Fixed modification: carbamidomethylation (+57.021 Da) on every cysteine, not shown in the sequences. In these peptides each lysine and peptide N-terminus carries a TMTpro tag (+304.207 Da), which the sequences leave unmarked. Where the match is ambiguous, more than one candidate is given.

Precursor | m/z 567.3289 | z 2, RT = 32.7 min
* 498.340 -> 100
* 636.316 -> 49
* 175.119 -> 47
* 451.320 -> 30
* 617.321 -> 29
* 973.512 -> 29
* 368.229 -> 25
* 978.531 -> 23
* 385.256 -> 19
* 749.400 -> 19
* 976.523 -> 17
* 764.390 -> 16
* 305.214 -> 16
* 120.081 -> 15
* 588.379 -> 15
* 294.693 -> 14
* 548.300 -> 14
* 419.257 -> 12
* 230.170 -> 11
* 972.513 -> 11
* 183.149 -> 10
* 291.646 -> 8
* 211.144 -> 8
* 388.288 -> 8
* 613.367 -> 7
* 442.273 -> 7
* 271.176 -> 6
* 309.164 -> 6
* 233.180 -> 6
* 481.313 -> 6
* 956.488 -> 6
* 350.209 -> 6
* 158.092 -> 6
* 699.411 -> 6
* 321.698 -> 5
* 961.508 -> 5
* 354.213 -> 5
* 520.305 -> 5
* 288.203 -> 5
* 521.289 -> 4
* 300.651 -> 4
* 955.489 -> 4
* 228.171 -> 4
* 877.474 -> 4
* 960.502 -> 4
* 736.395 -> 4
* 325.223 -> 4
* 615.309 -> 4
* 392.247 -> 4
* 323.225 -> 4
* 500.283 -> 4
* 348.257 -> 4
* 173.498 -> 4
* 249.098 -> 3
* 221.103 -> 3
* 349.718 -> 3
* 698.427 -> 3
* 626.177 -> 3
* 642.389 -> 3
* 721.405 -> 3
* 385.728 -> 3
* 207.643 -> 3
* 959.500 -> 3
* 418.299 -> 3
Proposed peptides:
* SEDLPLR, probability 99%
Mods: only the fixed ones | Matched intensity: 46% | From protein: Extended synaptotagmin-1 (Esyt1, Q9Z1X1) | Taxon: Rattus norvegicus | Stretches of unproven order: none
Fragment assignments: 158.092 is y(1)-NH3, 175.119 is y(1), 183.149 is LP-CO internal, 211.144 is LP internal, 271.176 is y(2)-NH3, 288.203 is y(2), 305.214 is cleaved tag, 368.229 is y(3)-NH3, 385.256 is y(3), 392.247 is b(1), 481.313 is y(4)-NH3, 498.340 is y(4), 521.289 is b(2), 613.367 is y(5), 636.316 is b(3), 721.405 is a(4), 749.400 is b(4)

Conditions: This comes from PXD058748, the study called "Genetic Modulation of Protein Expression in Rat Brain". Sample from Rattus norvegicus. Conditions of this sample: material: whole brain. The digestion used trypsin. Instrument: Orbitrap Fusion (fragmentation by HCD).